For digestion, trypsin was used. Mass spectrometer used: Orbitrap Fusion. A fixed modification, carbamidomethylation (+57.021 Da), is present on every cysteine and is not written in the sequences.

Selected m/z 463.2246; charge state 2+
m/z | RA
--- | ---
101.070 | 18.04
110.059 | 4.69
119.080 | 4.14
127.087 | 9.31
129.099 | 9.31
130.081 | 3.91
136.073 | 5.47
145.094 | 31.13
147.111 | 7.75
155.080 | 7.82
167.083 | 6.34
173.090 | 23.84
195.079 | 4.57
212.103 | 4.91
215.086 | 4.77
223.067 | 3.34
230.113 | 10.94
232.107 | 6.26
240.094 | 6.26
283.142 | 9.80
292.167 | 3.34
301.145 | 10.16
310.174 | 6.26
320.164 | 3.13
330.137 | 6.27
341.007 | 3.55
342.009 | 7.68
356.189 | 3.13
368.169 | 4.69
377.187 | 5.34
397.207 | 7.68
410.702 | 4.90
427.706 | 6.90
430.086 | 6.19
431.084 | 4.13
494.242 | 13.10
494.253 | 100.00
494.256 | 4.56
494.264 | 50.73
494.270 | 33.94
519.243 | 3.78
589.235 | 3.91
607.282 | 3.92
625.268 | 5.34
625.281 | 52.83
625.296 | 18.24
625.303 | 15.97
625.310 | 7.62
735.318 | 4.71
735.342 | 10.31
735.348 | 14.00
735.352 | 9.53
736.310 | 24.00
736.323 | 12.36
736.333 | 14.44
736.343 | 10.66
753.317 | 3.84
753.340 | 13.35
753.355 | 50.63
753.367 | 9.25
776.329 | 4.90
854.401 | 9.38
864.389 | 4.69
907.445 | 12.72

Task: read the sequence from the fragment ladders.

From precursor m/z 463.2246 and charge 2+, the neutral mass comes to 924.435 Da.

y-ion series, C-terminus onward, starting at 19.018 (water plus a proton):
y1 147.111: +128.093 = K
y2 310.174: +163.063 = Y
y3 397.207: +87.033 = S
y4 494.264: +97.057 = P
y5 625.303: +131.039 = M
y6 753.355: +128.052 = Q
y7 854.401: +101.046 = T
Step from the last y ion to MH+: 71.04 = A

ATQMPSYK is the matched peptide, and its calculated mass is 924.438 Da.

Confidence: very high, 99%
What each peak is:
  147.111 y1+
  310.174 y2+
  397.207 y3+
  494.264 y4+
  625.303 y5+
  753.355 y6+
  377.187 y6++
  854.401 y7+
  427.706 y7++
  173.090 b2+
  292.167 y2-H2O+
  607.282 y5-H2O+
  735.348 y6-H2O+
  736.333 y6-NH3+
  155.080 b2-H2O+
  283.142 b3-H2O+
  145.094 a2+
  101.070 immonium Q